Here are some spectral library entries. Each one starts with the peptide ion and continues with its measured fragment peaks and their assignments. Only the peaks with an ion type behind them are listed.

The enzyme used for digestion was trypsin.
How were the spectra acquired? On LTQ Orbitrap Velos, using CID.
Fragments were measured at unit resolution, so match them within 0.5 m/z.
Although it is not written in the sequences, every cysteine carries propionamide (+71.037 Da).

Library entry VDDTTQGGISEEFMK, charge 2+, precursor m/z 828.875
431.2 8 b4
514.2 8 b5-H2O
554.2 13 y4
642.3 13 b6-H2O
660.3 24 b6
683.3 14 y5
712.8 8 y13-H2O 2+
770.3 69 y6
771.4 19 y6 isotope
774.2 12 b8
869.4 13 b9-H2O
883.4 14 y7
887.3 27 b9
940.4 26 y8
941.5 11 y8 isotope
997.4 100 y9
998.4 38 y9 isotope
1108.5 12 y10-NH3
1125.5 44 y10
1126.6 13 y10 isotope
1226.6 27 y11
1227.6 10 y11 isotope
1232.5 8 b12
1379.6 8 b13
1510.6 12 b14
How sure: firm